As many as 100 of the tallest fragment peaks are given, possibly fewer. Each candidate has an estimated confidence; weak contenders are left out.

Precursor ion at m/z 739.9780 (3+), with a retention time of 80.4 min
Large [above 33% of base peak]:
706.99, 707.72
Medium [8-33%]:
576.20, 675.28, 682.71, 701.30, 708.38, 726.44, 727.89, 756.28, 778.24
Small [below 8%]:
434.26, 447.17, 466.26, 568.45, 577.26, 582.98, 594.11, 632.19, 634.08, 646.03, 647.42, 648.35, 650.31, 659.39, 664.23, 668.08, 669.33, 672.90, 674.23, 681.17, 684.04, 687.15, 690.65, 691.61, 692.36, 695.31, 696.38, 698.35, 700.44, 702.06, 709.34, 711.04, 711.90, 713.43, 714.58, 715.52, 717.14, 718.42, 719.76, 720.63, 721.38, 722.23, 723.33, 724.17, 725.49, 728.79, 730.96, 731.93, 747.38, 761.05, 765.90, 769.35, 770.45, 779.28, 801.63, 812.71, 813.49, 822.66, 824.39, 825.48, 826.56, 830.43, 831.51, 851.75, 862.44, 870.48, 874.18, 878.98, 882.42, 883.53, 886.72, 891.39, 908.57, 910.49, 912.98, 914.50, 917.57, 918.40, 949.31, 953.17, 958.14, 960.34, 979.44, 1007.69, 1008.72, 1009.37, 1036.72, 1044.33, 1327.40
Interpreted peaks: 447.17 y4, 576.20 y5 +E, 778.24 y7 +AM, 891.39 y8 +L, 594.11 b5, 681.17 b6 +S, 1327.40 b12, 756.28 b14^2+ +LA, 707.72 precursor-H3PO4^3+, 577.26 y5 iso1, 779.28 y7 iso1
Leading candidate: S(+79.97)PESLSSPAM(+15.99)EDLAMEWGGK
Conf.: 80%
Also possible: SPES(+79.97)LSSPAM(+15.99)EDLAMEWGGK (prob. 5%)
From protein: Microtubule-associated protein 1A (Map1a, Q9QYR6)
Taxon: Mus musculus

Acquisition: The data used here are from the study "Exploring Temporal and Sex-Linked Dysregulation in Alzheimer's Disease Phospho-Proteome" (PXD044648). The sample derives from Mus musculus. Hippocampus lysed in 2% SDS with protease/phosphatase inhibitors, FASP digestion with LysC/trypsin, C18 desalting, TiO2 phosphopeptide enrichment; 300 ng injected, randomized; NanoAcquity UPLC with Orbitrap Elite LC-MS/MS. Sample details: material: hippocampus; time: 9 months of age; extract: TiO2-enriched phosphopeptides. The peptides result from digestion with trypsin. Precursors were fragmented using CID; instrument: LTQ Orbitrap Elite. Fragments were measured at unit resolution, so match them within 0.5 m/z.